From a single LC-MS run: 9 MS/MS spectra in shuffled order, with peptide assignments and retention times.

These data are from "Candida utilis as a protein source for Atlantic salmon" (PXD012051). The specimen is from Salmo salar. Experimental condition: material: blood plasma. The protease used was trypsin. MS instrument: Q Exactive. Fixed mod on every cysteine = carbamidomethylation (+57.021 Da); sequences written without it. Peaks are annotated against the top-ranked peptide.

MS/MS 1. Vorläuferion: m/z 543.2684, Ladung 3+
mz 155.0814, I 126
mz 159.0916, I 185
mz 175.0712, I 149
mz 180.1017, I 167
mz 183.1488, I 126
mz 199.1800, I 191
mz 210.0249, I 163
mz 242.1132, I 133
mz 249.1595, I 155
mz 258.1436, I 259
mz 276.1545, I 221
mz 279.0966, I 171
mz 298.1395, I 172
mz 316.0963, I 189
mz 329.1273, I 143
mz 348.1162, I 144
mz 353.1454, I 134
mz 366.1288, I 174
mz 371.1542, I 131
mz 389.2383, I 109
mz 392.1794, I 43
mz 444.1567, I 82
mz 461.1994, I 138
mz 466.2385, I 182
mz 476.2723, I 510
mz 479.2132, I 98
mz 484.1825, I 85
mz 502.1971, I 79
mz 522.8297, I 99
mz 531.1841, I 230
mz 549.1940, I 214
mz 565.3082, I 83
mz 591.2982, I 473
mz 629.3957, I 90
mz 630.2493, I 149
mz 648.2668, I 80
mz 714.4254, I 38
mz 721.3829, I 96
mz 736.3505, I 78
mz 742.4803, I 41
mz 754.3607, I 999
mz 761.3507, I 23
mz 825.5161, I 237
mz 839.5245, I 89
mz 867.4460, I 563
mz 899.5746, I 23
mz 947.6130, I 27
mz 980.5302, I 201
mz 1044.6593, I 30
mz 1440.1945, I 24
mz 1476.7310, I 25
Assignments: {"y2": 276.1545, "y3": 389.2383, "y4": 476.2723, "y5": 591.2982, "y6": 754.3607, "y7": 867.4460, "y8": 980.5302, "b5": 549.1940, "b6": 648.2668, "b7": 761.3507, "y2-18": 258.1436, "y6-18": 736.3505, "b3-18": 316.0963, "b4-18": 444.1567, "b5-18": 531.1841, "b6-18": 630.2493, "a2": 175.0712, "int. YD": 279.0966, "int. YDS-18": 348.1162, "int. YDS": 366.1288, "int. LYD": 392.1794, "int. LYDS": 479.2132}
Proposed peptide: DSMQSVILYDSLEK (99%)
Elution time: 99.0 minutes

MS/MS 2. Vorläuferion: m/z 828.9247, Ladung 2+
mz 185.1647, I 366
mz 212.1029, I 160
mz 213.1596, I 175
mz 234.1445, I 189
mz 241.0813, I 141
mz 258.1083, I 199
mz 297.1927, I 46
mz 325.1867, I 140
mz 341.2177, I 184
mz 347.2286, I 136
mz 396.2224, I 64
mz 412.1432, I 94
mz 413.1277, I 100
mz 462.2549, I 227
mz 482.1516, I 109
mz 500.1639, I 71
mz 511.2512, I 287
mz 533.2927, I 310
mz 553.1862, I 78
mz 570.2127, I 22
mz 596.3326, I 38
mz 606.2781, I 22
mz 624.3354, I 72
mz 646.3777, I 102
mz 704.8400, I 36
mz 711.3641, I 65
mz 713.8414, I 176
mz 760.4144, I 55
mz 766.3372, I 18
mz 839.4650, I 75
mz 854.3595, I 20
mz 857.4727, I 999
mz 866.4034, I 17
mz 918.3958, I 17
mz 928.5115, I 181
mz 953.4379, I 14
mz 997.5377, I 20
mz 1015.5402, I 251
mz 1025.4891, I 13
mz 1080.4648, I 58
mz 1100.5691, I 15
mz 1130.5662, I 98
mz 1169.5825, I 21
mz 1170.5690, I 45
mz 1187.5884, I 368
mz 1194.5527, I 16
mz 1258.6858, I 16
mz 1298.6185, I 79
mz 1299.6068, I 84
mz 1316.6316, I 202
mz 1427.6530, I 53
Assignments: {"y2": 234.1445, "y3": 347.2286, "y4": 462.2549, "y5": 533.2927, "y6": 646.3777, "y7": 760.4144, "y8": 857.4727, "y9": 928.5115, "y10": 1015.5402, "y11": 1130.5662, "y12": 1187.5884, "y13": 1316.6316, "b2": 213.1596, "b3": 341.2177, "y8-18": 839.4650, "y10-18": 997.5377, "y12-18": 1169.5825, "y12-17": 1170.5690, "y13-18": 1298.6185, "y13-17": 1299.6068, "y14-17": 1427.6530, "y14-18^2": 713.8414, "a2": 185.1647, "int. PN": 212.1029, "int. QE": 258.1083, "int. PNI": 325.1867, "int. APNI": 396.2224, "int. PNIAD": 511.2512, "int. PNIADL": 624.3354}
Proposed peptide: VLQEGDSAPNIADLSK (99%)
Elution time: 70.4 minutes

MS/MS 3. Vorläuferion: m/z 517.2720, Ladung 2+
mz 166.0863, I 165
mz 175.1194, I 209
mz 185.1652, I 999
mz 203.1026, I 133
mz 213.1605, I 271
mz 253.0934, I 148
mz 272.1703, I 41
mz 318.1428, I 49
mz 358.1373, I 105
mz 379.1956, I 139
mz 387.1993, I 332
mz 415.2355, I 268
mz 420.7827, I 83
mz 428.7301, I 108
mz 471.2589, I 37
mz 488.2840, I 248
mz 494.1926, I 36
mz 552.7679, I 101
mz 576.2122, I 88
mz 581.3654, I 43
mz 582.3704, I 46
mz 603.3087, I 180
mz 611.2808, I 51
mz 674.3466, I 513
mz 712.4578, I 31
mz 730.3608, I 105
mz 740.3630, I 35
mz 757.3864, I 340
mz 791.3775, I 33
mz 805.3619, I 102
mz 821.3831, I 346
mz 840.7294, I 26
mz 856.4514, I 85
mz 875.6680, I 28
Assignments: {"y4": 488.2840, "y5": 603.3087, "y6": 674.3466, "y7": 821.3831, "b2": 213.1605, "y4-17": 471.2589, "y7-64": 757.3864, "y8-64": 856.4514, "a2": 185.1652, "int. DNQ": 358.1373}
Proposed peptide: IVM[Oxidation]ADNQVK (98%)
Elution time: 31.5 minutes

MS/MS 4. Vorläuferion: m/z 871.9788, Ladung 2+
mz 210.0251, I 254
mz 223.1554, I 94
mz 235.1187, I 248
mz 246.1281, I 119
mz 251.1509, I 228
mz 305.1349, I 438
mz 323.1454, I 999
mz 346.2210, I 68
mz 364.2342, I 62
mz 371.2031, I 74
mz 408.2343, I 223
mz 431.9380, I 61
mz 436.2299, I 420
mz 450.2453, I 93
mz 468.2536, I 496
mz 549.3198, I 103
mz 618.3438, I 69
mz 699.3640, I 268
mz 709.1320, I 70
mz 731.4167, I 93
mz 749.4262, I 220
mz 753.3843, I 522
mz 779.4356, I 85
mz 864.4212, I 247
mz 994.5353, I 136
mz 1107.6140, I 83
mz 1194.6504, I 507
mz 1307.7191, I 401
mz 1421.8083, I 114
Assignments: {"y3": 371.2031, "y4": 468.2536, "y7": 753.3843, "y9": 994.5353, "y10": 1107.6140, "y11": 1194.6504, "y12": 1307.7191, "y14^2": 779.4356, "b3": 323.1454, "b4": 436.2299, "b5": 549.3198, "b7": 749.4262, "y4-18": 450.2453, "y8-17": 864.4212, "b3-18": 305.1349, "b6-18": 618.3438, "b7-18": 731.4167, "a4": 408.2343, "int. HI-28": 223.1554, "int. PH": 235.1187, "int. HI": 251.1509, "int. HIL": 364.2342}
Proposed peptide: GQHILSLIQPTSPHSK (99%)
Elution time: 49.2 minutes

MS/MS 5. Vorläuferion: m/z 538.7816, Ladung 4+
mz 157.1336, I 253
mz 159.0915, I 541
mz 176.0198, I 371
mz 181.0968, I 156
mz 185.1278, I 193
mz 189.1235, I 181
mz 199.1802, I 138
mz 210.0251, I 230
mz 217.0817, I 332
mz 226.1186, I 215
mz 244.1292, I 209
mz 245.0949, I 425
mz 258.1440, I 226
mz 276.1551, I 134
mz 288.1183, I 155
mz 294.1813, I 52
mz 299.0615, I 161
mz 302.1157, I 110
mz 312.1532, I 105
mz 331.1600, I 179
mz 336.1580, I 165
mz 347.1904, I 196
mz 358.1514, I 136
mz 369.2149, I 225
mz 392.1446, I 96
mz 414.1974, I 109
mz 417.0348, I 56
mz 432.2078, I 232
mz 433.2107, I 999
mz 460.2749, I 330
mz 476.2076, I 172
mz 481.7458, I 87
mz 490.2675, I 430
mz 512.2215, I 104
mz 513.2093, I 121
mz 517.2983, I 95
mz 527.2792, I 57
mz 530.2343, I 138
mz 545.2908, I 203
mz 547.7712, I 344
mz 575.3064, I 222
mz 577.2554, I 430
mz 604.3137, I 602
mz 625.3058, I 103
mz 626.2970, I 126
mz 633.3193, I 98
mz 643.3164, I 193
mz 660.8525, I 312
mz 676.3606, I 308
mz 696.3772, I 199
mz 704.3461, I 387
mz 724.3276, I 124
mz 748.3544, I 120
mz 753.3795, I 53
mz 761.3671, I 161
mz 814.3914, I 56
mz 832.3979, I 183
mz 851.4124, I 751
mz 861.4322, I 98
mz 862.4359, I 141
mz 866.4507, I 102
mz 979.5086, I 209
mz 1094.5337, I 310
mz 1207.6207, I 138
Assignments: {"y2": 276.1551, "y3": 347.1904, "y4": 460.2749, "y5": 575.3064, "y6": 704.3461, "y7": 851.4124, "y8": 979.5086, "y9": 1094.5337, "y9^2": 547.7712, "y10": 1207.6207, "y10^2": 604.3137, "y11^2": 660.8525, "y12^2": 696.3772, "b3": 331.1600, "b4": 432.2078, "b5": 545.2908, "b7": 761.3671, "b8": 832.3979, "y2-18": 258.1440, "y8-17^2": 481.7458, "b4-18": 414.1974, "b5-18": 527.2792, "b8-18": 814.3914, "a5": 517.2983, "int. AI-28": 157.1336, "int. AI": 185.1278, "int. DT": 217.0817, "int. KD": 244.1292, "int. SEA": 288.1183, "int. FED": 392.1446}
Proposed peptide: SKDTLSEAILDKFEDLAEK (99%)
Elution time: 107.0 minutes

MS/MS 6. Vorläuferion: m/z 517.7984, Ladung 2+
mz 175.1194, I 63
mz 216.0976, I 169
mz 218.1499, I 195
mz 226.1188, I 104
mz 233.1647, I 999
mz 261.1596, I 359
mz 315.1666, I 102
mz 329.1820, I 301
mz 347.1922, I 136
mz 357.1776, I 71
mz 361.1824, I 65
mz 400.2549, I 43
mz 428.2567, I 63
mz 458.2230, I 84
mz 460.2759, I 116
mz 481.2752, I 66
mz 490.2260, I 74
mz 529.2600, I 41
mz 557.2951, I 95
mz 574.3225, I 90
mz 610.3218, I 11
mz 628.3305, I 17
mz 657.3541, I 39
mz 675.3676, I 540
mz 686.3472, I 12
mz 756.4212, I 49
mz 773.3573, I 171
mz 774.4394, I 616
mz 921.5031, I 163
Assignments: {"y2": 218.1499, "y3": 347.1922, "y4": 460.2759, "y5": 574.3225, "y6": 675.3676, "y7": 774.4394, "y8": 921.5031, "b2": 261.1596, "y3-18": 329.1820, "y5-17": 557.2951, "y6-18": 657.3541, "y7-18": 756.4212, "a2": 233.1647, "int. TN": 216.0976, "int. VTN": 315.1666, "int. NLE": 357.1776, "int. TNLE": 458.2230}
Proposed peptide: LFVTNLEAK (99%)
Further peaks fit a co-eluting peptide: LAAPQPAEPWEGER, charge 3, m/z 517.59; its peaks: y1 175.1194, y3 361.1824, b5 481.2752, y4 490.2260, y6 773.3573
Elution time: 64.6 minutes

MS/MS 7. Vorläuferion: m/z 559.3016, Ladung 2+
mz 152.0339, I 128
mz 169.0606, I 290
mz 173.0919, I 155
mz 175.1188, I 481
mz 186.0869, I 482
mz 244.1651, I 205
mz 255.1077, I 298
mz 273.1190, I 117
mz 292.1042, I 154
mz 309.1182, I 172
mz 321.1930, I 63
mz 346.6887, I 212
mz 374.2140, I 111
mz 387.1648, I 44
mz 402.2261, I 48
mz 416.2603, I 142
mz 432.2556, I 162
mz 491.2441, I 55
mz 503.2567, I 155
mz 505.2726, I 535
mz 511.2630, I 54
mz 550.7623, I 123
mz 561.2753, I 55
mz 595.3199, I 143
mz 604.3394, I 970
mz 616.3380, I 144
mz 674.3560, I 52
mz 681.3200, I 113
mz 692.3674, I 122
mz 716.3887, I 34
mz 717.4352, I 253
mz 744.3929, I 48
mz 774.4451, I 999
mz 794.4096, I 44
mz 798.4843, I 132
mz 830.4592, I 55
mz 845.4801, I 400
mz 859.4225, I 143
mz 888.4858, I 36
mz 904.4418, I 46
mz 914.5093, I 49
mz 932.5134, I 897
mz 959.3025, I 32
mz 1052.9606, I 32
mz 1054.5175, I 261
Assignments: {"y1": 175.1188, "y5": 505.2726, "y6": 604.3394, "y8": 774.4451, "y9": 845.4801, "y10": 932.5134, "b2": 186.0869, "b3": 273.1190, "y10-18": 914.5093, "b2-17": 169.0606, "b3-18": 255.1077, "b7-18": 595.3199}
Proposed peptide: GQSAGIVSSVGR (99%)
Elution time: 35.8 minutes

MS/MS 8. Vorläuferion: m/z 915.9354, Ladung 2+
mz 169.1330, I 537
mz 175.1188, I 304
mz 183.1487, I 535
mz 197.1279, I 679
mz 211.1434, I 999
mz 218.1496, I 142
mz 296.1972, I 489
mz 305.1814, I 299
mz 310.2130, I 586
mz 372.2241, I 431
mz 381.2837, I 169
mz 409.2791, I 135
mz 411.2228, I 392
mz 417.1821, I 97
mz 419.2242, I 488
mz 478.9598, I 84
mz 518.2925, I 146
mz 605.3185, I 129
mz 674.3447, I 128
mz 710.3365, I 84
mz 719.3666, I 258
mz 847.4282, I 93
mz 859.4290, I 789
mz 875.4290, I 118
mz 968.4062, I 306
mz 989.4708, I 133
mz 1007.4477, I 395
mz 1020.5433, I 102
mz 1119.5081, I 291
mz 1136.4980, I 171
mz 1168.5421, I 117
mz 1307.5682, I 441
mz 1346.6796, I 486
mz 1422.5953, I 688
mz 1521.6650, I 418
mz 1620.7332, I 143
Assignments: {"y2": 218.1496, "y3": 305.1814, "y4": 419.2242, "y5": 518.2925, "y6": 605.3185, "y7": 719.3666, "y8": 847.4282, "y9": 1007.4477, "y10": 1136.4980, "y12": 1307.5682, "y13": 1422.5953, "y14": 1521.6650, "y15": 1620.7332, "b2": 211.1434, "b3": 310.2130, "b4": 409.2791, "a2": 183.1487, "a4": 381.2837, "int. PV-28": 169.1330, "int. PV": 197.1279, "int. PVV": 296.1972, "int. PVVD": 411.2228}
Proposed peptide: LPVVDGNECQNSVNSAK (99%)
Elution time: 48.0 minutes

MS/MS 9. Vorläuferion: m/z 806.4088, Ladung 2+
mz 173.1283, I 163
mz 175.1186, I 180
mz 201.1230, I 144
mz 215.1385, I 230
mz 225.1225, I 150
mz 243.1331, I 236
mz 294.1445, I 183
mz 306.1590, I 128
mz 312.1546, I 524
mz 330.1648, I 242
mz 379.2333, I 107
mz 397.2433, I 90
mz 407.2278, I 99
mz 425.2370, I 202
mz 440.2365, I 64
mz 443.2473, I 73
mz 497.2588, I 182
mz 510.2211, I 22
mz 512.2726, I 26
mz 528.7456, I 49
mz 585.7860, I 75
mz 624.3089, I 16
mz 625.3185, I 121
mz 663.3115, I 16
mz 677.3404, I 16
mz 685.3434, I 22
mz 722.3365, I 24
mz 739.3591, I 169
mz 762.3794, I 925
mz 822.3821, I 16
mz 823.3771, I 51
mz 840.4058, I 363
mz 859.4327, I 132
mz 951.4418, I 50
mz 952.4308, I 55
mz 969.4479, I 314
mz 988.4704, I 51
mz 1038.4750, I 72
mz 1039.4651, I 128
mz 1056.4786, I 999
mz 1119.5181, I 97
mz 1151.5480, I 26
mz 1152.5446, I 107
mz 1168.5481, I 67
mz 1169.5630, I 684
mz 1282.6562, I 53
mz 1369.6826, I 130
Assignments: {"y1": 175.1186, "y3": 440.2365, "y4": 497.2588, "y5": 625.3185, "y6": 739.3591, "y7": 840.4058, "y8": 969.4479, "y9": 1056.4786, "y9^2": 528.7456, "y10": 1169.5630, "y11": 1282.6562, "y12": 1369.6826, "y12^2": 685.3434, "b2": 243.1331, "b3": 330.1648, "b4": 443.2473, "y6-17": 722.3365, "y7-17": 823.3771, "y8-18": 951.4418, "y8-17": 952.4308, "y9-18": 1038.4750, "y9-17": 1039.4651, "y10-18": 1151.5480, "y10-17": 1152.5446, "b2-18": 225.1225, "b3-18": 312.1546, "b4-18": 425.2370, "a2": 215.1385, "int. LS-28": 173.1283, "int. LS": 201.1230}
Proposed peptide: ELSILSETNQGHQR (99%)
Elution time: 47.9 minutes